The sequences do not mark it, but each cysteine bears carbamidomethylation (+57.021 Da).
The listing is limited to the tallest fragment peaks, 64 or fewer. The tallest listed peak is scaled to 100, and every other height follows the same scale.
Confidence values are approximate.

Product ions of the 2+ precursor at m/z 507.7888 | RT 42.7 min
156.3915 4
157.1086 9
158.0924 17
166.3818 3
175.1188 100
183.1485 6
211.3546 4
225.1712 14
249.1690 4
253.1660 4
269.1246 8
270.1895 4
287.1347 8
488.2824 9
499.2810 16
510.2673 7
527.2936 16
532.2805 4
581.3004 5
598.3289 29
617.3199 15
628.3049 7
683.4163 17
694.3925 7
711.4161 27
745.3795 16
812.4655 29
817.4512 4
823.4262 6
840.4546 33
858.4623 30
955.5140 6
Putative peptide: RLQEALER [0.99]
Modifications: none | Chemical formula: C42H75N15O14 | Calculated monoisotopic mass: 1013.5618 Da | Precursor error: +1.2 ppm | Intensity explained: 86% | Backbone bonds with an ion: 7 of 7 | Source protein: Caldesmon (CALD1, Q05682) | Residues: 110-117 | Protein's organism: Homo sapiens | Measured neutral mass: 1013.563 Da
Peak identities: 157.1086 = y1-H2O; 158.0924 = y1-NH3; 175.1188 = y1; 253.1660 = b2-NH3; 270.1895 = b2; 287.1347 = y2-NH3; 488.2824 = y4; 499.2810 = parent-NH3²⁺; 510.2673 = b4-NH3; 527.2936 = b4; 581.3004 = b5-NH3; 598.3289 = b5; 617.3199 = y5; 683.4163 = a6; 694.3925 = b6-NH3; 711.4161 = b6; 745.3795 = y6; 812.4655 = a7; 823.4262 = b7-NH3; 840.4546 = b7; 858.4623 = y7

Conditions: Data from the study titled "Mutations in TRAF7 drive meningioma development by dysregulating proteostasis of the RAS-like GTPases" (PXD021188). Derived from Homo sapiens. Tryptic digests of meningeal cells; about 3 µg peptides on an Ultimate 3000 RSLCnano with in-house C18 column and 140 min gradient, coupled to a Q Exactive HF; data-dependent top-16 acquisition, positive mode, HCD. For digestion, trypsin was used. The data come from Q Exactive HF.